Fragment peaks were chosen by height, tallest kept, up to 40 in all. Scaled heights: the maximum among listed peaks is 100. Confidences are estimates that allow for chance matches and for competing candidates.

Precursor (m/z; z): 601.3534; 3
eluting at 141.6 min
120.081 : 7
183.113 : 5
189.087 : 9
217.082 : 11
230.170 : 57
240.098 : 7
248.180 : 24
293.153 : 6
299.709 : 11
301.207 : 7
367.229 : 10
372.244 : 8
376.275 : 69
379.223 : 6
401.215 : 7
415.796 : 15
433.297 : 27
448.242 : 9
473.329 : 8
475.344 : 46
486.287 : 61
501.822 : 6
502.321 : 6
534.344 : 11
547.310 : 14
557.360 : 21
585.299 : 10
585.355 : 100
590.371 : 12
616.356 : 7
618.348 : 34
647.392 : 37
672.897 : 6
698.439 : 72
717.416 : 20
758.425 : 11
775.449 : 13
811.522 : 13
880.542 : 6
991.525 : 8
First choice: (tmt)-AANVLLSEQGDVK(tmt)
Reliability: firm, 99%
Alternatives: n/a
Modifications: a TMT 6/10/11-plex tag on the N-terminus and a TMT 6/10/11-plex tag on K13
Chemical formula: C73[13C]8H138N18[15N]2O25
Explained intensity: 69%
Bonds covered: 11 of 12
Observed mass: 1801.038 Da
Order not fixed by the main ion series: S7-E8
Fragment annotation: {"189.087": "int. SE-28", "217.082": "int. SE", "230.170": "whole tag", "301.207": "b1", "372.244": "b2", "376.275": "y1", "379.223": "y5-18^2+", "475.344": "y2", "486.287": "b3", "557.360": "a4", "585.355": "b4", "590.371": "y3", "647.392": "y4", "698.439": "b5", "758.425": "y5-17", "775.449": "y5", "811.522": "b6", "880.542": "b7-18", "991.525": "y7"}
Probably mixed in: (tmt)-SMVAVMDSDTTGK(tmt)/3 at m/z 600.65, with y2 433.297, b2 448.242, y3 534.344, b3 547.310, b4 618.348, b5 717.416

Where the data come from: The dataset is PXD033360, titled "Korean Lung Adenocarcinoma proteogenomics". Sample: Homo sapiens. Conditions of this sample: material: lung tissue; clinical group: never-smoker lung adenocarcinoma without EGFR or ALK alteration; extract: tryptic peptides, high-pH reversed-phase fraction, global proteome; fraction: 18. Digestion protease: trypsin. Acquired on Q Exactive with HCD.